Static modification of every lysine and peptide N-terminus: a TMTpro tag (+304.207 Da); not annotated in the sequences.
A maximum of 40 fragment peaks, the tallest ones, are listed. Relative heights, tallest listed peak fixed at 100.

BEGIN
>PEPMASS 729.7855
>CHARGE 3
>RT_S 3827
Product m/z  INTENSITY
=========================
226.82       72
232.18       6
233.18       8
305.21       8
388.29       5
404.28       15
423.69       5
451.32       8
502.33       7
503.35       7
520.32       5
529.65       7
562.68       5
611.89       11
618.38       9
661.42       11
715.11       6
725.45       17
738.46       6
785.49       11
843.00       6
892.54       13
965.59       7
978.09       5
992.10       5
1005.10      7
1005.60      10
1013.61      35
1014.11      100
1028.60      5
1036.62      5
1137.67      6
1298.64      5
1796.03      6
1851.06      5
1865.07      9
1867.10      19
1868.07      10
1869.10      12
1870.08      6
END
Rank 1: VVDKTAVQHVILTR
Conf.: almost certain
Alternatives: none in contention
PTMs: only the fixed ones
Chemical formula: C86[13C]14H173N23[15N]4O26
Calculated mass: 2186.3396 Da
Matched intensity: 28%
Order taken from the database: H9-V10, I11-R14
Fragment matches: y4+ at 502.33; y6+ at 738.46; y8+ at 965.59; y9+ at 1036.62; y10+ at 1137.67; y11++ at 785.49; y12++ at 843.00; y13++ at 892.54; b1+ at 404.28; b2+ at 503.35; b3+ at 618.38; b6++ at 611.89; b7++ at 661.42; b8++ at 725.45; tag ion at 305.21

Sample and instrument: enzyme=trypsin. Which instrument? Orbitrap Fusion Lumos.